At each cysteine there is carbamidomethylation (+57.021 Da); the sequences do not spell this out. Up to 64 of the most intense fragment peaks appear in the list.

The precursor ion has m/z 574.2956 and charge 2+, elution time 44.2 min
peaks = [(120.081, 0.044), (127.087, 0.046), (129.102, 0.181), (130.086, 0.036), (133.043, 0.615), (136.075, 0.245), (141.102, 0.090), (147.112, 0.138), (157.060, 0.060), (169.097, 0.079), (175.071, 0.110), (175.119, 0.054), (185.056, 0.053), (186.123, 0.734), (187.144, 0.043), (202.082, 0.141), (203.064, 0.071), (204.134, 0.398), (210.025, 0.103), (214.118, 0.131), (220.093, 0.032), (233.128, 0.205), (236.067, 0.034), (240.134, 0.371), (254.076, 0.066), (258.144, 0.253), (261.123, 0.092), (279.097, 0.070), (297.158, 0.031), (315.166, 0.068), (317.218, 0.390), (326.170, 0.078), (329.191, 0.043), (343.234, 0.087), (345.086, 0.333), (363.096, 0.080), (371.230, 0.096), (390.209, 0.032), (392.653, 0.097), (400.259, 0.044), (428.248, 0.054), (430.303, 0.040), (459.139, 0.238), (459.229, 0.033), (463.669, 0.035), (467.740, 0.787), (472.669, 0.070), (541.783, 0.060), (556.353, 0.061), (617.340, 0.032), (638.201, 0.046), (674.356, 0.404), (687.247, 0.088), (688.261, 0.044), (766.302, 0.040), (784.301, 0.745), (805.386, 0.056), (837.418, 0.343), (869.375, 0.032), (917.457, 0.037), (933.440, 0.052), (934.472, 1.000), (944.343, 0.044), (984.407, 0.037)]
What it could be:
  NVPYGNIQSR	very strong
Modified residues: none; Molecular formula: C49H78N16O16; Calculated mass: 1146.5782 Da; Share of listed intensity explained: 37%; Residues the ladder does not order: N1-V2, N6-I7, Q8-S9
Assigned peaks: y8 = 934.472; y8^2+ = 467.740; a2 = 186.123; y6 = 674.356; y7 = 837.418; Imm-Y = 136.075; b2 = 214.118; y1 = 175.119; y8-NH3^2+ = 459.229; y3 = 390.209; y5 = 617.340

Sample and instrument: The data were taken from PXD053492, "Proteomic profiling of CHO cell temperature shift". Organism of origin: Cricetulus griseus. The sample: strain: CHO-K1 (monoclonal antibody producing); material: cells; medium: SFM-II; treatment: 37 °C (no shift). Digested with trypsin. Instrument: Orbitrap Eclipse; fragmentation: HCD.